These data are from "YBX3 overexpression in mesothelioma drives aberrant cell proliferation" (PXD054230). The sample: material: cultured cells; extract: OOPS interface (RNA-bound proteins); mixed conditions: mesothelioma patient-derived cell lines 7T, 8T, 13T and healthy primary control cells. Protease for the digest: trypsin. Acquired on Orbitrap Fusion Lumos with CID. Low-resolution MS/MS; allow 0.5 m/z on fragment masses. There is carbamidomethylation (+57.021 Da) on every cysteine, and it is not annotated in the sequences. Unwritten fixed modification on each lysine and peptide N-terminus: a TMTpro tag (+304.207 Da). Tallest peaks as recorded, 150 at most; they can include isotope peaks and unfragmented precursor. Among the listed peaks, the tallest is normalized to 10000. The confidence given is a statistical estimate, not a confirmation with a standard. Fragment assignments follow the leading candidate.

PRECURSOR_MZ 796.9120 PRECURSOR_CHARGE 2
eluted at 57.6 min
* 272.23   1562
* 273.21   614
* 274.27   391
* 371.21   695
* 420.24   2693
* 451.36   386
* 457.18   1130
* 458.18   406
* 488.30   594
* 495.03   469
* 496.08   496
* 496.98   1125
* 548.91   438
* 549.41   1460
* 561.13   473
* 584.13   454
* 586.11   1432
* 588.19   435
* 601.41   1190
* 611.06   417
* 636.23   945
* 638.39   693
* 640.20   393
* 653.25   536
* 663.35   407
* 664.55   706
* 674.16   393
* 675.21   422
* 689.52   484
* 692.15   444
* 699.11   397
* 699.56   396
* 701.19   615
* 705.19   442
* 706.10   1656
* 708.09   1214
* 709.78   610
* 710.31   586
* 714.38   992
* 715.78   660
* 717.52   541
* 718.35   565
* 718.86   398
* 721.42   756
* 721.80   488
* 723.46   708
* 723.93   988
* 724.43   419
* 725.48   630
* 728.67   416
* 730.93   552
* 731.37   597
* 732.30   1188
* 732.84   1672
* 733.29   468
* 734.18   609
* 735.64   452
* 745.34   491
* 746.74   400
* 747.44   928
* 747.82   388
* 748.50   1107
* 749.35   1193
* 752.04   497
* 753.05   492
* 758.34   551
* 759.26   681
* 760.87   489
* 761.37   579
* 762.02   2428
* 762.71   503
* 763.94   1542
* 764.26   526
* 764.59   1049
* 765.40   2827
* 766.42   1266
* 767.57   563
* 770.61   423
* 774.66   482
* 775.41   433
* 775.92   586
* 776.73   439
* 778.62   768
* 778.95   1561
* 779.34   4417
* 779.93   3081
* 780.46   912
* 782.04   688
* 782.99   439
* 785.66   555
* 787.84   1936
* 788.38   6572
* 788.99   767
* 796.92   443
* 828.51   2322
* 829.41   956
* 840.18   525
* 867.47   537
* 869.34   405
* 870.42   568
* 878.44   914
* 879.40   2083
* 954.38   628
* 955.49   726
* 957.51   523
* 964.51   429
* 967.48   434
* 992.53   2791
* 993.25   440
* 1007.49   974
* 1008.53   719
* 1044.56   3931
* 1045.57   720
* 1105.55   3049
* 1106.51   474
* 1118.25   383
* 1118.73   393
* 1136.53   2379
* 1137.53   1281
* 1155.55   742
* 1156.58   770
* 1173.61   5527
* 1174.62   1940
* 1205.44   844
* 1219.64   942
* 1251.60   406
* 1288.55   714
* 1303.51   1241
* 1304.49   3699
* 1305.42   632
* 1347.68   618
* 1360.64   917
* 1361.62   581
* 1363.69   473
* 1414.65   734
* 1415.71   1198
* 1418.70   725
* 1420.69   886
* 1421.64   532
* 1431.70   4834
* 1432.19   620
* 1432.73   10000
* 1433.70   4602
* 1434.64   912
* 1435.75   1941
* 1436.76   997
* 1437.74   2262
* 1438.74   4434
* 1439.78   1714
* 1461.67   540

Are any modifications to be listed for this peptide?
The answer is no.

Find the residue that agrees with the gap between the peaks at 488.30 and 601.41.
The spacing of 113.11 matches leucine or isoleucine (L/I), whose residue mass is 113.08.

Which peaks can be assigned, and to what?
y4 (488.30) | y5 +L (601.41) | y6 +L (714.38) | y7 +N (828.51) | y8 +E (957.51) | y9 +S (1044.56) | y10 +E (1173.61) | b1 +D (420.24) | b2 +E (549.41) | b3 +S (636.23) | b4 +E (765.40) | b5 +N (879.40) | b6 +L (992.53) | b7 +L (1105.55) | b8 +N (1219.64) | b9 +Q (1347.68) | b10 +A (1418.70) | y10-H2O (1155.55) | y10-NH3 (1156.58) | b4-H2O (747.44) | a6 (964.51) | p-H2O++ (788.38) | b4 isotope (766.42) | y7 isotope (829.41) | y9 isotope (1045.57) | b7 isotope (1106.51) | y10 isotope (1174.62)

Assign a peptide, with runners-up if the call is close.
#1 DESENLLNQAR (0.99)